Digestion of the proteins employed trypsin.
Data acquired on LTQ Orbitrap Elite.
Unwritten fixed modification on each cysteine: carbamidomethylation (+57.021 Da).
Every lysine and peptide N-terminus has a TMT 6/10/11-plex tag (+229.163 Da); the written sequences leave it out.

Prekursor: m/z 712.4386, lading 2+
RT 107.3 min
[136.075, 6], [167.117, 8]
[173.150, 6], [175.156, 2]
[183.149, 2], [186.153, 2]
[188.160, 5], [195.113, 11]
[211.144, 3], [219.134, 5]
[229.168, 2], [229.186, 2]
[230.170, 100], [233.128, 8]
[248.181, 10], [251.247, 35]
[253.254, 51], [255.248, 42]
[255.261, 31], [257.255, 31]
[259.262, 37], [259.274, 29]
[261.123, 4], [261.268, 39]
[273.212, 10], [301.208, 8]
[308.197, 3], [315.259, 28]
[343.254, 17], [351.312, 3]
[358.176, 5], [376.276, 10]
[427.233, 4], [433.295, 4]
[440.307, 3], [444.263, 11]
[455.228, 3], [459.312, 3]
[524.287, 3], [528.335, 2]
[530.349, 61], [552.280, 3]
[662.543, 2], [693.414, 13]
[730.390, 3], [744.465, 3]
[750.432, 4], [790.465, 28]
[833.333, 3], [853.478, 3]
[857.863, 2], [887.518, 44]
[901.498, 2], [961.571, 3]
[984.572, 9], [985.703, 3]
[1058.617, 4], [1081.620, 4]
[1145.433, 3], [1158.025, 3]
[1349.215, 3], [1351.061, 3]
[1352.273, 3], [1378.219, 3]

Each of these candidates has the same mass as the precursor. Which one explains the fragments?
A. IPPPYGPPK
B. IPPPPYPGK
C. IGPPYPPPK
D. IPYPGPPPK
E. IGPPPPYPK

B

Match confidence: secure
Fragment assignments:
y1+: 376.28
y2+: 433.30
y3+: 530.35
y4+: 693.41
y5+: 790.47
y6+: 887.52
y6++: 444.26
y7+: 984.57
y8+: 1081.62
b1+: 343.25
b2+: 440.31
a1+: 315.26
PPY internal: 358.18
PPPY internal: 455.23
PPPPY internal: 552.28
immonium Y: 136.08
tag ion: 230.17